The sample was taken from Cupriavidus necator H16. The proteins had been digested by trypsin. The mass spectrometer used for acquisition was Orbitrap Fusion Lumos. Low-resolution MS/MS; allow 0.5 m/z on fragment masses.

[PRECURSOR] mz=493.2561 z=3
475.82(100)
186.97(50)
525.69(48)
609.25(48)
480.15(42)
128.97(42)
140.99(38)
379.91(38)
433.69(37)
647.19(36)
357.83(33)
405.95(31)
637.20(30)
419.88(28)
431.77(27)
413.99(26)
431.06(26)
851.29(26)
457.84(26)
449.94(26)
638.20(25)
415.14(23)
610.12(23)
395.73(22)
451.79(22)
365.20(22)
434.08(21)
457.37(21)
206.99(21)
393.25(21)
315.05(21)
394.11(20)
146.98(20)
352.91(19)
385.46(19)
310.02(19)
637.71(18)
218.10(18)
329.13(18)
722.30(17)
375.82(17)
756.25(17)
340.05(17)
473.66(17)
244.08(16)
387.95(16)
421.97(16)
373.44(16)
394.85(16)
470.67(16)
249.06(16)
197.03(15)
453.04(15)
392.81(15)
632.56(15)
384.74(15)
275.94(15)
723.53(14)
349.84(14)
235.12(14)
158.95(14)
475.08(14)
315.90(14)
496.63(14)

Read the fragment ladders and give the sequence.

The precursor m/z of 493.2561 at charge 3+ translates to a neutral mass of 1476.746 Da.

y ladder as read from the C-terminus, with water plus a proton (19.018) as the base:
y1 146.98: +127.96 = K/Q
y2 218.10: +71.12 = A
y3 365.20: +147.10 = F
y4 480.15: +114.95 = D
y5 609.25: +129.10 = E
y6 722.30: +113.05 = L/I
y7 851.29: +128.99 = E
MH+ minus the last y ion: 626.46 = a stretch of undetermined residues

b ladder from the N-terminus, baseline proton = 1.007:
b? 186.97: +185.96 = tentatively W, or A + D, or E + G, or S + V, order unknown
b? 315.05: +128.08 = K/Q
b? 756.25: +441.20 = a stretch of undetermined residues

Joining the ladders at b 315.05 and y 851.29: 312.42 = tentatively R + R

Combined: <185.96>(K/Q)<312.42>ELEDFA(K/Q). These steps give only the mass of each gap. L stands for leucine or isoleucine, which have the same mass.

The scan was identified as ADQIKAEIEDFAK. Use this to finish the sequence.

185.96 = AD (calculated 186.064)
312.42 = IKA (calculated 312.216)
Whole peptide: calculated 1476.746 Da, measured 1476.746.

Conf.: 99%
Peak assignments: [(128.97, "y1-H2O"), (146.98, "y1"), (158.95, "a2"), (186.97, "b2"), (218.10, "y2"), (315.05, "b3"), (365.20, "y3"), (480.15, "y4"), (525.69, "y9^2"), (609.25, "y5"), (610.12, "y5 13C"), (722.30, "y6"), (756.25, "b7"), (851.29, "y7")]